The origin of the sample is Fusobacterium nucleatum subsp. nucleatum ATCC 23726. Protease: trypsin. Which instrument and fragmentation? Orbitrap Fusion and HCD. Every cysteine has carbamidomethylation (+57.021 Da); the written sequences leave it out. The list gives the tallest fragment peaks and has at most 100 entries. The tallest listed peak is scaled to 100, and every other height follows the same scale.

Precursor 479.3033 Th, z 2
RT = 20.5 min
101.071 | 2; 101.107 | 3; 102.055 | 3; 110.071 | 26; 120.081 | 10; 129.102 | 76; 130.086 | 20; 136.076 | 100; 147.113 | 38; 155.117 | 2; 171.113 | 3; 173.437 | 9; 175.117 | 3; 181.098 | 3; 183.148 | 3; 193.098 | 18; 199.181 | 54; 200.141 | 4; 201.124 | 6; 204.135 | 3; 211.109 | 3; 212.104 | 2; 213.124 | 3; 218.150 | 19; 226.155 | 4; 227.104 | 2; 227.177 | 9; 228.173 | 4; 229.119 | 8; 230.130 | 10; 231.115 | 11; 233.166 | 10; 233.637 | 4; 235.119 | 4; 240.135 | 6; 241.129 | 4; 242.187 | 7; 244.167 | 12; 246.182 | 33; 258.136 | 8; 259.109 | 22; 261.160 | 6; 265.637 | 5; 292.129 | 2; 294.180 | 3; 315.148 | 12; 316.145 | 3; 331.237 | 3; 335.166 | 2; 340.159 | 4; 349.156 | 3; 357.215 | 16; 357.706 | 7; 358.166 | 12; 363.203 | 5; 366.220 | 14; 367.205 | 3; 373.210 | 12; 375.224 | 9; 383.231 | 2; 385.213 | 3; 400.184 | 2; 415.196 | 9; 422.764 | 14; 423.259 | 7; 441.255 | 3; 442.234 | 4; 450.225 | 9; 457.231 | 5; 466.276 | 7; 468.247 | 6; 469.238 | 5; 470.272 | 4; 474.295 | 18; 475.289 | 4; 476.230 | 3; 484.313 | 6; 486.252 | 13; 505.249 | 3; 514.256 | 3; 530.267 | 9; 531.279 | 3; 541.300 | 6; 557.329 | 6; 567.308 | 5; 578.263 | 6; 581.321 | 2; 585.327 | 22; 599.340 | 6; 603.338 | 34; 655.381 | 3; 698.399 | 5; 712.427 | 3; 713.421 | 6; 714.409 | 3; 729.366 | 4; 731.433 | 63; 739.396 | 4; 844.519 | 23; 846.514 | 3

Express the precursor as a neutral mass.
First m/z − 1.00728, then × 2: 956.592 Da.

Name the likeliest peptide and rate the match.
ILKEVEVK 99%

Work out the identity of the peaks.
129.102 -> y(1)-18, 731.433 -> y(6), 199.181 -> a(2), 147.113 -> y(1), 603.338 -> y(5), 246.182 -> y(2), 844.519 -> y(7), 585.327 -> y(5)-18, 130.086 -> y(1)-17, 474.295 -> y(4), 357.215 -> y(3)-18, 366.220 -> y(6)^2, 422.764 -> y(7)^2, 227.177 -> b(2), 375.224 -> y(3), 357.706 -> y(6)-17^2, 484.313 -> b(4), 713.421 -> y(6)-18, 457.231 -> internal EVEV, 228.173 -> y(2)-18, 102.055 -> imm E, 101.107 -> imm K, 712.427 -> b(6), 714.409 -> y(6)-17